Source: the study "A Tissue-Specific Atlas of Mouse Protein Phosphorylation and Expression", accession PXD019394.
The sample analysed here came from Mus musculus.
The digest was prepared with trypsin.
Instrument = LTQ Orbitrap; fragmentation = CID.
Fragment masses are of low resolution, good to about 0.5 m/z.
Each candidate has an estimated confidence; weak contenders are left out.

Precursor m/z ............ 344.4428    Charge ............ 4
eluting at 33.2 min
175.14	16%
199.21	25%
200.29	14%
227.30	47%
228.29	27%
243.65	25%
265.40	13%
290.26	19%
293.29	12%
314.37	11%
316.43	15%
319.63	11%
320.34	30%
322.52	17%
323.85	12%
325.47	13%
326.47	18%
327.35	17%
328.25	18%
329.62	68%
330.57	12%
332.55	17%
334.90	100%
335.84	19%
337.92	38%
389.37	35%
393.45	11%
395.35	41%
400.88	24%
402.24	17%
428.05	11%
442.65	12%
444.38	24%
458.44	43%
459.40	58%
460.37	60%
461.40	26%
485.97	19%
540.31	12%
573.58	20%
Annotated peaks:
389.37 → y3
460.37 → y4
402.24 → y7++
400.88 → b7++
458.44 → b8++
329.62 → b9+++ or b3
461.40 → y4 13C
Peptide call: KVTRSVEDAEIK (high)
Mods: none
Calculated mass: 1373.7514 Da
Precursor mass error: -6.8 ppm
Backbone bonds with an ion: 4 of 11
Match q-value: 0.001
Precursor neutral mass: 1373.742 Da